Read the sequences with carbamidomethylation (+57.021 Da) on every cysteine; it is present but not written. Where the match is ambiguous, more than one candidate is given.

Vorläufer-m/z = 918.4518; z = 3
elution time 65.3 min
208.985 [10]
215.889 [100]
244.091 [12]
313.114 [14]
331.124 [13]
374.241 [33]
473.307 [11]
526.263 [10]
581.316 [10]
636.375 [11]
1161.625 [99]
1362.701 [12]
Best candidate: SSSSVTSSQLQNNASNPSNNLYVNLK - about even, 60%
Neutral mass: 2752.334 Da
Annotated peaks: 244.09 [b3-H2O]; 331.12 [b4-H2O]; 374.24 [y3]; 473.31 [y4]; 526.26 [internal PSNNL]; 581.32 [y10++]; 636.38 [y5]; 1161.63 [y10]; 1362.70 [y12]

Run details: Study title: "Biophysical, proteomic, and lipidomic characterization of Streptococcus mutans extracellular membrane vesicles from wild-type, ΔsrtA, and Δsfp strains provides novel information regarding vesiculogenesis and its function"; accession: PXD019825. Sample organism: Streptococcus mutans serotype C. Proteins were subjected to digestion with trypsin. Spectra were acquired on Q Exactive HF.